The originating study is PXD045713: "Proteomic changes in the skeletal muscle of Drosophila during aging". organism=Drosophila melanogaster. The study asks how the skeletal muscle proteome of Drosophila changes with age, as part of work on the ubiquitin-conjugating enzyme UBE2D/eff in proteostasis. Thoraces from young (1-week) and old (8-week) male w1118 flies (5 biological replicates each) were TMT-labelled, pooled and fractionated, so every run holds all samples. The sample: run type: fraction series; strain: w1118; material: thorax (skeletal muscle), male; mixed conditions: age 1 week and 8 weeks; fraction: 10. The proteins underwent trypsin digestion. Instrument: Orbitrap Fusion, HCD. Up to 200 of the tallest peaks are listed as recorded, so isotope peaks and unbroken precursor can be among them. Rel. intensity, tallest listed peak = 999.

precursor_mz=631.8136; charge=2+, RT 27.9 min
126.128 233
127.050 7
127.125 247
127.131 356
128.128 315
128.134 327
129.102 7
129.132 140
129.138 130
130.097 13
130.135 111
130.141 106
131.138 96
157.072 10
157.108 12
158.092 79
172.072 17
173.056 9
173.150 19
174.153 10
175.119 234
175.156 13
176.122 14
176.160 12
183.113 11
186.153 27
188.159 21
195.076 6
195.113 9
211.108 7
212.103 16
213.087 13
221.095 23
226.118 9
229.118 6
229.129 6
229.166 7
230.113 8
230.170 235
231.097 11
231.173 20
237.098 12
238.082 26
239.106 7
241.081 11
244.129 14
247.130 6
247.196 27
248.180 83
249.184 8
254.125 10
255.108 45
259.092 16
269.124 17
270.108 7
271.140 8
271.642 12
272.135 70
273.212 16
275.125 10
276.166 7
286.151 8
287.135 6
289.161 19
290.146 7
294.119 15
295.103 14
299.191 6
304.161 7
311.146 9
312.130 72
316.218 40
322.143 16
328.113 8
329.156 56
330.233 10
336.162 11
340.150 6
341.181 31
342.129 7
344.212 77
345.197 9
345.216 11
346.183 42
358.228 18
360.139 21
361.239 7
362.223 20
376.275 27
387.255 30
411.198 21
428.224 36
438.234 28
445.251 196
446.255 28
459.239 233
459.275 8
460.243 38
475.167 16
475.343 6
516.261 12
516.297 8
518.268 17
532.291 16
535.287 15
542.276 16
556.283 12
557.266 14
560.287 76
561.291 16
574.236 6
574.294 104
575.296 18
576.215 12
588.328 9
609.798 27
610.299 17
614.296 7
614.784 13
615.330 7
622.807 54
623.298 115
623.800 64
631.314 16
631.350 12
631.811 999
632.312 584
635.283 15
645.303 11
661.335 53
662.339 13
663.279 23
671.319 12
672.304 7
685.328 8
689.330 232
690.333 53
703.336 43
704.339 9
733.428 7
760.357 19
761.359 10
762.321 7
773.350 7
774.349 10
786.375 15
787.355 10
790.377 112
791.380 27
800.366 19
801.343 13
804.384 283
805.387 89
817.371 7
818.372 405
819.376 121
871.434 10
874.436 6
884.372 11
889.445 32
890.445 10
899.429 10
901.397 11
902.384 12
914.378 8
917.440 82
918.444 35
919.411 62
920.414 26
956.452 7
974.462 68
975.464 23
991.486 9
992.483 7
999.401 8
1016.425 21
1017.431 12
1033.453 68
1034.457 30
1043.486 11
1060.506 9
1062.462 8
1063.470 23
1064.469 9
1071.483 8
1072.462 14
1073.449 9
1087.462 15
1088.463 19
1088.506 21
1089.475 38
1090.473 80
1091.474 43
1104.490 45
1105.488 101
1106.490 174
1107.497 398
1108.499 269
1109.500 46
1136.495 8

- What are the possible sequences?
  [TMT6plex]-NDTEEVGNR 0.99

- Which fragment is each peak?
  175.12,y1
289.16,y2
346.18,y3
445.25,y4
574.29,y5
703.34,y6
804.38,y7
919.41,y8
344.21,b1
459.24,b2
560.29,b3
689.33,b4
818.37,b5
917.44,b6
974.46,b7
1088.51,b8
157.11,y1-H2O
158.09,y1-NH3
272.14,y2-NH3
329.16,y3-NH3
428.22,y4-NH3
556.28,y5-H2O
557.27,y5-NH3
685.33,y6-H2O
786.38,y7-H2O
787.36,y7-NH3
901.40,y8-H2O
902.38,y8-NH3
542.28,b3-H2O
671.32,b4-H2O
672.30,b4-NH3
800.37,b5-H2O
801.34,b5-NH3
899.43,b6-H2O
956.45,b7-H2O
1071.48,b8-NH3
316.22,a1
532.29,a3
661.34,a4
790.38,a5
889.45,a6
1060.51,a8
622.81,precursor-H2O 2+
623.30,precursor-NH3 2+
631.81,precursor 2+
172.07,int GN
211.11,int EV-H2O
213.09,int TE-H2O
229.12,int EV
231.10,int TE
241.08,int EE-H2O
259.09,int EE
271.14,int VGN
342.13,int TEE-H2O
360.14,int TEE
475.17,int DTEE
230.17,intact tag
126.13,tag reporter
127.13,tag reporter
127.13,tag reporter
128.13,tag reporter
128.13,tag reporter
129.13,tag reporter
129.14,tag reporter
130.14,tag reporter
130.14,tag reporter
131.14,tag reporter
176.12,y1 isotope
231.17,intact tag isotope
345.22,b1 isotope
446.26,y4 isotope
460.24,b2 isotope
561.29,b3 isotope
575.30,y5 isotope
623.80,precursor-NH3 2+ isotope
632.31,precursor 2+ isotope
662.34,a4 isotope
690.33,b4 isotope
704.34,y6 isotope
791.38,a5 isotope
805.39,y7 isotope
819.38,b5 isotope
890.45,a6 isotope
918.44,b6 isotope
920.41,y8 isotope
975.46,b7 isotope

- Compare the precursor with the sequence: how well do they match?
  The error is +2.0 ppm, given a calculated m/z of 631.8124.

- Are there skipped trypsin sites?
  None.

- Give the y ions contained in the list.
  y1, y2, y3, y4, y5, y6, y7 and y8.

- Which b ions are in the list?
  b1, b2, b3, b4, b5, b6, b7 and b8.